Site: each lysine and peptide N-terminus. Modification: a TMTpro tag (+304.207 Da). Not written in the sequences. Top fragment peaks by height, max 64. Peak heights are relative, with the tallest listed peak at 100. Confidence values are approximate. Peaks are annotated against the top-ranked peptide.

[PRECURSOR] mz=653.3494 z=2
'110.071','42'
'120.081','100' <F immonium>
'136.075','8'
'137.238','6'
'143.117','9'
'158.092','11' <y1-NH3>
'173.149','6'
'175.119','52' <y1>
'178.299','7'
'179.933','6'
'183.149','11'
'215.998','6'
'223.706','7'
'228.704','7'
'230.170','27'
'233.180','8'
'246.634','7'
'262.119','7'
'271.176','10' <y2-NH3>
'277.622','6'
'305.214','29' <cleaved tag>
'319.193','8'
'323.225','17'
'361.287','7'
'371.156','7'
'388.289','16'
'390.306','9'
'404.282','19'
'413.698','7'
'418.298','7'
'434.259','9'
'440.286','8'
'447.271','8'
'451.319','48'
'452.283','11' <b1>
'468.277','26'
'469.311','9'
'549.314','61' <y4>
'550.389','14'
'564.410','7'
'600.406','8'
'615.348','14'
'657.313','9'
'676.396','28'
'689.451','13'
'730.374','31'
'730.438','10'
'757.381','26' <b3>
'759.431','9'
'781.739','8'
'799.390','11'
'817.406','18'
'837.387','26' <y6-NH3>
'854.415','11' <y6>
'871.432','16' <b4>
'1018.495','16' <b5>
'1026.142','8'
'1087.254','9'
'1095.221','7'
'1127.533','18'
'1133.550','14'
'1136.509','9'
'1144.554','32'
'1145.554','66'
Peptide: FW[Trp->Kynurenin]DNFLR
Certainty: 90%
Modified residues: oxidation to kynurenine on W2
Calculated mass: 1304.6838 Da
Mass error: +0.3 ppm
Protein's organism: Mus musculus
Observed mass: 1304.684 Da
Order not fixed by the main ion series: W2-D3

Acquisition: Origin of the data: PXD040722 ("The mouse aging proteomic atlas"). Sampled organism(s): Mus musculus. Recorded for this sample: strain: C57BL/6J; genotype: wild type; mixed in run: ages 6, 15, 24 and 30 months. Digestion of the proteins employed trypsin. Data acquired on Orbitrap Fusion Lumos.